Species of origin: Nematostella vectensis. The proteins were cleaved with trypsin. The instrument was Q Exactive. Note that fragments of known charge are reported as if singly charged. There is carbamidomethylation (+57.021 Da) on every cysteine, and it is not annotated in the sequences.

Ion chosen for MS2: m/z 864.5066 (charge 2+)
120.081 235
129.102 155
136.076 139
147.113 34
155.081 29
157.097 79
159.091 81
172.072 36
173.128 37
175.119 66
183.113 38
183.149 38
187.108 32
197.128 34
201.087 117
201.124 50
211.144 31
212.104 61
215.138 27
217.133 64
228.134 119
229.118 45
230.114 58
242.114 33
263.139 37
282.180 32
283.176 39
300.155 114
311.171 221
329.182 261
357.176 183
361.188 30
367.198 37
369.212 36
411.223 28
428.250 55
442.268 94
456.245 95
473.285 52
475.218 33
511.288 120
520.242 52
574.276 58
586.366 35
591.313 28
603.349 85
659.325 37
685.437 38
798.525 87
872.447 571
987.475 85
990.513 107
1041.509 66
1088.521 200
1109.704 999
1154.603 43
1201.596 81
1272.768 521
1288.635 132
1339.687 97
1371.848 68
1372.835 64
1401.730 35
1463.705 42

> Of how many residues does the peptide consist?
The peptide has 17 residues.

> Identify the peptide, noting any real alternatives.
GVAEVYPTIIVLGALGR
How sure: 0.99
Not ruled out: nothing close

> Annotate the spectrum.
129.102 = a2, 136.076 = imm(Y), 157.097 = b2, 175.119 = y1, 228.134 = b3, 300.155 = int VAE, 329.182 = a4, 357.176 = b4, 428.250 = a5, 456.245 = b5, 473.285 = y5, 586.366 = y6, 685.437 = y7, 798.525 = y8, 1109.704 = y11, 1272.768 = y12, 1371.848 = y13

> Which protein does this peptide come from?
Uncharacterized protein (NEMVEDRAFT_v1g205949, A7S2W7), residues 243 to 259 (shared; other genes: 1).

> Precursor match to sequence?
Referenced to the computed m/z of 864.5064, the error is +0.3 ppm.

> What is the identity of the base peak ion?
The peak at m/z 1109.704 belongs to y11, i.e. the last 11 residues (PTIIVLGALGR), charge 1+.

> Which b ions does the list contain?
b2, b3, b4 and b5.